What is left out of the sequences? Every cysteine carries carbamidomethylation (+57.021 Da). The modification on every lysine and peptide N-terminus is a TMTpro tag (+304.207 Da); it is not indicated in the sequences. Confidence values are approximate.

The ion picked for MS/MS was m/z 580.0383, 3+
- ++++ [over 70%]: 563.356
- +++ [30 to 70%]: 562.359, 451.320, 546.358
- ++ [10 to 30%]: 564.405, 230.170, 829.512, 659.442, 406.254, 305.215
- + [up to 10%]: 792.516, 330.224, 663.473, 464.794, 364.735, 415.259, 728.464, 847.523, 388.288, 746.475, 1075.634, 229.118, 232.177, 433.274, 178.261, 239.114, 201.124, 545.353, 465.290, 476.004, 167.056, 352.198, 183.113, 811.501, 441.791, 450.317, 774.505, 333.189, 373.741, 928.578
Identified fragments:
- 183.113: internal IS-H2O
- 201.124: internal IS
- 229.118: internal VE
- 305.215: whole tag
- 415.259: b(2)-H2O
- 433.274: b(2)
- 451.320: y(1)
- 546.358: b(3)
- 564.405: y(2)
- 659.442: b(4)
- 663.473: y(3)
- 728.464: b(5)-H2O
- 746.475: b(5)
- 774.505: y(4)-H2O
- 792.516: y(4)
- 829.512: b(6)-H2O
- 847.523: b(6)
- 928.578: b(7)-H2O
- 1075.634: b(8)
Proposed peptides:
- AGIISTVEVLK (99%)
Formula: C67[13C]14H142N14[15N]4O22; Calculated mass: 1737.0897 Da; Bonds covered: 9 of 10; Taxon: Mus musculus; Residues whose order the peaks leave open: A1-G2

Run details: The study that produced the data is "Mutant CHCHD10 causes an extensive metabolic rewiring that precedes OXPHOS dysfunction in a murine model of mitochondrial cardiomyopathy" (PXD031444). Source species: Mus musculus. The study asks how mutant CHCHD10 drives metabolic rewiring and the mitochondrial integrated stress response in the heart before bioenergetic failure. Heart tissue from CHCHD10 knock-in mutant mice and wild-type controls was profiled by proteomics. Digestion enzyme: trypsin. MS/MS on Orbitrap Fusion Lumos, fragmentation by HCD.